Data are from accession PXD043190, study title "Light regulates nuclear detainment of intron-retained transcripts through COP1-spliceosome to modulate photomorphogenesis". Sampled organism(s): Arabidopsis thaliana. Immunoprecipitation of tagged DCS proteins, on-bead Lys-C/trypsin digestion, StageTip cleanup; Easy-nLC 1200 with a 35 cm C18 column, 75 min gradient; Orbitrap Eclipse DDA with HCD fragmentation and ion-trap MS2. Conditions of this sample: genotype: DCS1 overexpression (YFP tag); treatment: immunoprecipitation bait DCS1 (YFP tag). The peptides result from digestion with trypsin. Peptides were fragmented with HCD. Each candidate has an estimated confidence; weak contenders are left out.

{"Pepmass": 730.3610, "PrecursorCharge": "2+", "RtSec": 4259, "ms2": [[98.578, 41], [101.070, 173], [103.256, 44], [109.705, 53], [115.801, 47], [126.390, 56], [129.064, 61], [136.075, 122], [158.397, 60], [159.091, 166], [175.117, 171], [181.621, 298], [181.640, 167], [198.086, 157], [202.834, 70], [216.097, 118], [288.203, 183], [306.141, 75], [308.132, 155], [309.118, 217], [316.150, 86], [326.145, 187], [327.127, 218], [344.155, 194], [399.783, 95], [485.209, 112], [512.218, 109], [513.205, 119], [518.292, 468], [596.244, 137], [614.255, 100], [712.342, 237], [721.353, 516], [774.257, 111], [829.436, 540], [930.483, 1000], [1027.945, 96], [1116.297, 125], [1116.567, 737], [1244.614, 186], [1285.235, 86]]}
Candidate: QSQWTVPDTELR
Confidence: 99%
PTMs: none; Calculated mass: 1458.7103 Da; Mass error: -2.0 ppm; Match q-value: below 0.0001; Neutral mass: 1458.707 Da; Order taken from the database: Q1-S2, V6-D8, T9-E10
Peak labels:
101.070 → a1
159.091 → imm. W
175.117 → y1
198.086 → b2-H2O
216.097 → b2
288.203 → y2
326.145 → b3-H2O
327.127 → b3-NH3
344.155 → b3
512.218 → b4-H2O
513.205 → b4-NH3
518.292 → y4
614.255 → b5-NH3
712.342 → b6-H2O
721.353 → parent-H2O^2+
829.436 → y7
930.483 → y8
1116.567 → y9
1244.614 → y10